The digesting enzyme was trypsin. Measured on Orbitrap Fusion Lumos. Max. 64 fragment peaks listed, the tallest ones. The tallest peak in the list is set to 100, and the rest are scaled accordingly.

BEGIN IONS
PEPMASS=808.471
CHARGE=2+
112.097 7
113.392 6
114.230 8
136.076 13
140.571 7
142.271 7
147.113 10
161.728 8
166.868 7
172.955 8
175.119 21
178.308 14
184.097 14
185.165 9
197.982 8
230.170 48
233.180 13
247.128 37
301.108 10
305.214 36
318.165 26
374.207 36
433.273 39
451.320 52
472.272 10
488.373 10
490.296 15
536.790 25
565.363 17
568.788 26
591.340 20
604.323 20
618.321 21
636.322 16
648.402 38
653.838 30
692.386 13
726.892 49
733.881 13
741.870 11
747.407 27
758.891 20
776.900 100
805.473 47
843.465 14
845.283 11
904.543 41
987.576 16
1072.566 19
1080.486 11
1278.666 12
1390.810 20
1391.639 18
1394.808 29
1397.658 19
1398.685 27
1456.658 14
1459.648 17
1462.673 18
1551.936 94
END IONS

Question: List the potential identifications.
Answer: (+304.21)-QGTTLVM(+15.99)NK(+304.21)
Confidence: 0.99

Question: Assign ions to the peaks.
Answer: {"305.214": "whole tag", "433.273": "b1", "451.320": "y1", "490.296": "b2", "565.363": "y2", "591.340": "b3", "648.402": "y3-CH4SO", "692.386": "b4", "805.473": "b5", "904.543": "b6", "987.576": "b7-CH4SO"}

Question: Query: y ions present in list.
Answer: y1 and y2.

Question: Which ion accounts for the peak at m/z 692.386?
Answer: m/z 692.386 corresponds to b4, i.e. the first 4 residues (QGTT), charge 1+.